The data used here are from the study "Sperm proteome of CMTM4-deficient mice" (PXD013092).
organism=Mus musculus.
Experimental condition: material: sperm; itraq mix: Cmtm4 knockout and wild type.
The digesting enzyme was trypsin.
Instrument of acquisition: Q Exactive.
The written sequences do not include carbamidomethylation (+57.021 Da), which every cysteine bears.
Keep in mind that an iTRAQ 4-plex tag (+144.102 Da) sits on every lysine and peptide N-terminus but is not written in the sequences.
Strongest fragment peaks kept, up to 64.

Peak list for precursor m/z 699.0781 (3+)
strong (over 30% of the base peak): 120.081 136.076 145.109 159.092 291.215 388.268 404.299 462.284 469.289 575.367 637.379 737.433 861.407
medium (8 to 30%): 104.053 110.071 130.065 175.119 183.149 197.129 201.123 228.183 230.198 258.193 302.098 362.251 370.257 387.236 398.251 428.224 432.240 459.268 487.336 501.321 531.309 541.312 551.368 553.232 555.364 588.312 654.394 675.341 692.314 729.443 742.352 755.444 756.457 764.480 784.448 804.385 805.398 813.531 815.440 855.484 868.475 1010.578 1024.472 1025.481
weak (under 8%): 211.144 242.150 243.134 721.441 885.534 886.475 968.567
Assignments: y_1 at 291.215, y_2 at 404.299, y_3 at 551.368, y_5 at 764.480, b_3 at 462.284, b_4 at 575.367, b_6 at 729.443, b_8 at 885.534, immonium M at 104.053, immonium F at 120.081, intact tag at 145.109
Proposed sequence: FVALPGVGVSM(+15.99)LNVFLK, firm
PTMs: oxidation on M11
Molecular formula: C94[13C]6H163N21[15N]2O23S
Calculated monoisotopic mass: 2094.2155 Da
Mass error: -1.4 ppm
Bonds covered: 8 of 16
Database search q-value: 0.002
Organism: Mus musculus
Neutral mass: 2094.212 Da
Specificity: one end was not made by the enzyme
Order taken from the database: F1-A3, P5-G6, V7-G8, V9-L12, N13-V14